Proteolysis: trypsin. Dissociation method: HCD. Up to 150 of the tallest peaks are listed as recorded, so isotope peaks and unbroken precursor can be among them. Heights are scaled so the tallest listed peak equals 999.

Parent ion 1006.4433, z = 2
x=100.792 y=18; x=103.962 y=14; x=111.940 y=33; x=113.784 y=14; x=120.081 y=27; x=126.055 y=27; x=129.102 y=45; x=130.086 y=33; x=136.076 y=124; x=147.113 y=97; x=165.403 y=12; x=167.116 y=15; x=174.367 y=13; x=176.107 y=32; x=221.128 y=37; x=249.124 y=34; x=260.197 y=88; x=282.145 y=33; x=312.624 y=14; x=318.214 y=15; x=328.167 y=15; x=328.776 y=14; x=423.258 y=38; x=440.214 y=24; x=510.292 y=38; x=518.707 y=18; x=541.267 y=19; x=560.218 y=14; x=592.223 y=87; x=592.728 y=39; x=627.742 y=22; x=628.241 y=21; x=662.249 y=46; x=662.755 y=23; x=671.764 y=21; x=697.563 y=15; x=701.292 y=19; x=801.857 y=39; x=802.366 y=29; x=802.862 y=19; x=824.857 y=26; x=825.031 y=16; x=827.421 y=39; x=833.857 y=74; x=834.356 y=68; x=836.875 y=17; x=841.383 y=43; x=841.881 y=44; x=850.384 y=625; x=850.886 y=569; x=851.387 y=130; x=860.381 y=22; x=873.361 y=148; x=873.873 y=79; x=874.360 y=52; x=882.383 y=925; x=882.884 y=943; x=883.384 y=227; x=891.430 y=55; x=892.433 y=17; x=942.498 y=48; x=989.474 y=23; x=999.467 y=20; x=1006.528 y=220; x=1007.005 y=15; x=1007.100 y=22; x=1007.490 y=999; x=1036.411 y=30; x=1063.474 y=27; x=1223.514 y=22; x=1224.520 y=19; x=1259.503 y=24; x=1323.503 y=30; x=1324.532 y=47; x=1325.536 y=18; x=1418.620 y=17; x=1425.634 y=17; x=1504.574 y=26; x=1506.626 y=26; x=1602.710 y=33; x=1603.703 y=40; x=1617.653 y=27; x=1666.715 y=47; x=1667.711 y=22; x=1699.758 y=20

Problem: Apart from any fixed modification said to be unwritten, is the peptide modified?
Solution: Yes. Mods: carbamidomethylation on C9 and oxidation on M13.

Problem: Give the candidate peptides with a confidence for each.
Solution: FTPPSGTTC[Carbamidomethyl]GDYM[Oxidation]ASYIK [confident, 99%]

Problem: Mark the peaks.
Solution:
882.884 y16²⁺+i
882.383 y16²⁺
850.384 y16-CH4SO²⁺
850.886 y16-CH4SO²⁺+i
883.384 y16²⁺+2i
851.387 y16-CH4SO²⁺+2i
136.076 imm. Y
147.113 y1
260.197 y2
833.857 y15²⁺
834.356 y15²⁺+i
891.430 y7
1666.715 y15
129.102 y1-H2O
1603.703 y15-CH4SO+i
801.857 y15-CH4SO²⁺
423.258 y3
510.292 y4
221.128 a2
249.124 b2
282.145 int(PPS)
1602.710 y15-CH4SO
130.086 y1-NH3
802.366 y15-CH4SO²⁺+i
120.081 imm. F
1063.474 y9
824.857 y15-H2O²⁺
440.214 int(PPSGT)
1223.514 y10
1667.711 y15+i
1699.758 y16-CH4SO
1224.520 y10+i
802.862 y15-CH4SO²⁺+2i
892.433 y7+i
1418.620 y13-CH4SO
328.167 b3-H2O

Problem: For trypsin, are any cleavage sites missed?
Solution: Missed cleavages: none.